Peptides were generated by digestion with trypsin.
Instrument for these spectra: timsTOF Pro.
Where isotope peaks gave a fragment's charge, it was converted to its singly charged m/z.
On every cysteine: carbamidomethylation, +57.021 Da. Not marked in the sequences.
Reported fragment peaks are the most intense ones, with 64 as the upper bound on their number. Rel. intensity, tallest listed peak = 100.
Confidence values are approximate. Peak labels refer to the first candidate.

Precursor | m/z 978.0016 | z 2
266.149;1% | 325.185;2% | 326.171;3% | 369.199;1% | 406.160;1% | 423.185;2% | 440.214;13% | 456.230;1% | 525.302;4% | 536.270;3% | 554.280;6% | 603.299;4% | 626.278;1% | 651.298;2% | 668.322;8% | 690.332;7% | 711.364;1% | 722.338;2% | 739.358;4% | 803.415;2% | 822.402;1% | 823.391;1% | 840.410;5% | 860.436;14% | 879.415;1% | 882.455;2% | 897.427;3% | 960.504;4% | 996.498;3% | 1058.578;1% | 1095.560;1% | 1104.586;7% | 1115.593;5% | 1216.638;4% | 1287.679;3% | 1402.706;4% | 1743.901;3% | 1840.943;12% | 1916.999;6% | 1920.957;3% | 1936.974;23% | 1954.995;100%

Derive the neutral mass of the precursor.
Using (m/z − 1.00728) × 2, the mass is 1953.989 Da.

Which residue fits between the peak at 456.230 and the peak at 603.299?
Peak-to-peak difference 147.069; matches phenylalanine (F), residue mass 147.068.

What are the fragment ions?
ion	m/z
b3	325.185
int(PLD)	326.171
y3	369.199
b4-NH3	423.185
b4	440.214
y4	456.230
b5-NH3	536.270
int(PLDID)	554.280
y5	603.299
b6-NH3	651.298
b6	668.322
y6	690.332
a7	711.364
b7-NH3	722.338
b7	739.358
y7	803.415
b8-H2O	822.402
b8-NH3	823.391
b8	840.410
y8	860.436
b9-H2O	879.415
b9	897.427
b10	996.498
y10	1058.578
b11	1095.560
y11	1115.593
y12	1216.638
y13	1287.679
y14	1402.706
y17	1743.901
y18	1840.943
precursor	1954.995

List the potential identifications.
NPLDIDATGVVGLSFSGHR 99%